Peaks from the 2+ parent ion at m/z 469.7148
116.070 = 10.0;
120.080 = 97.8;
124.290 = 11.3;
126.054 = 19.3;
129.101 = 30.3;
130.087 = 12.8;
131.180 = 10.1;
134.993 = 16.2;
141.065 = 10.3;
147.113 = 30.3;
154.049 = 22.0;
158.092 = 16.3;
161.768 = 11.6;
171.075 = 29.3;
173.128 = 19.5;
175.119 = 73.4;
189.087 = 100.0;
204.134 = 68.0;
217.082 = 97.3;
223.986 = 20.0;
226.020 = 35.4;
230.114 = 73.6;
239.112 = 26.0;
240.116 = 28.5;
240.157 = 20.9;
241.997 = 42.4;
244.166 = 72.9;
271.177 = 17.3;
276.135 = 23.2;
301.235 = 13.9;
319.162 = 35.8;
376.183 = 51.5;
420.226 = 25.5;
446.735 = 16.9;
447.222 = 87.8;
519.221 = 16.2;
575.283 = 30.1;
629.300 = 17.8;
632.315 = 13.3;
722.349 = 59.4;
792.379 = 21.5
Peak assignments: 147.113 -> y1 | 204.134 -> y2 | 319.162 -> y3 | 376.183 -> y4 | 447.222 -> y5 | 575.283 -> y6 | 722.349 -> y7 | 217.082 -> b2 | 129.101 -> y1-H2O | 130.087 -> y1-NH3 | 189.087 -> a2 | 276.135 -> internal FQ | 120.080 -> imm. F
Candidates:
* SEFQAGDGK 0.99
Modifications: none
Theoretical neutral mass: 937.4141 Da
Error: +1.0 ppm
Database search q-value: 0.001
Precursor neutral mass: 937.415 Da

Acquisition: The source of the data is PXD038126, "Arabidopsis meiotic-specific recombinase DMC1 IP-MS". Taxonomy: Arabidopsis thaliana. The study searched for regulators of the meiotic recombinase DMC1 stability in Arabidopsis by anti-FLAG immunoprecipitation-mass spectrometry of DMC1-FLAG transgenic plants, with empty-vector (FLAG) plants used to remove background interactors. Candidate interactors were analysed for GO enrichment and DMC1 ubiquitination sites were mapped. Anti-FLAG immunoprecipitation; reduction with DTT, acrylamide alkylation, FASP trypsin digestion; nanoLC (EASY-nLC 1200, C18) coupled to Orbitrap Fusion Lumos, HCD data-dependent MS/MS; Proteome Discoverer/Mascot search with lysine ubiquitination. Experimental condition: treatment: anti-FLAG immunoprecipitation. Digest: trypsin. Measured on Orbitrap Fusion Lumos (HCD).